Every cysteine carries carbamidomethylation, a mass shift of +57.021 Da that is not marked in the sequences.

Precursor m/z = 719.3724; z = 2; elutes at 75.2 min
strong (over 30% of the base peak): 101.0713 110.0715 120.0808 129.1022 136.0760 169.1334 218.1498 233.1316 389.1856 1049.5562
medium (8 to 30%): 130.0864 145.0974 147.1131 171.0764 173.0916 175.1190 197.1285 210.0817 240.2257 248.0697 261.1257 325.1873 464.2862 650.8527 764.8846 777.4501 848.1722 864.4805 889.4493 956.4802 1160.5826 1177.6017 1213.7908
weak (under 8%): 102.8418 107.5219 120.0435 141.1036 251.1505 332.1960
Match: M(ox)LQGQSAELFVAK
Conf.: confident, 99%
Calculated mass: 1436.7334 Da
Precursor error: -2.2 ppm
Order not fixed by the main ion series: M1-L2, G4-Q5, A7-L9, F10-V11
Fragment ions:
101.0713  immonium Q
120.0808  immonium F
129.1022  y1-18
130.0864  y1-17
147.1131  y1
197.1285  b2-64
218.1498  y2
233.1316  a2
261.1257  b2
325.1873  b3-64
389.1856  b3
464.2862  y4
777.4501  y7
864.4805  y8
1049.5562  y10
1160.5826  y11-17

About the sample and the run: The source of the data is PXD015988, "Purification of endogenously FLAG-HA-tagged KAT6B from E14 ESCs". The sample originates from Mus musculus. Sample conditions: strain: E14 embryonic stem cells; material: nuclear extract; genotype: endogenous N-terminal FLAG-HA-tagged Kat6b; treatment: FLAG affinity purification, bait KAT6B; extract: anti-FLAG pull-down eluate, in-gel trypsin digest. Protease for the digest: trypsin. Fragmentation was carried out by HCD, with Orbitrap Fusion Lumos as the instrument.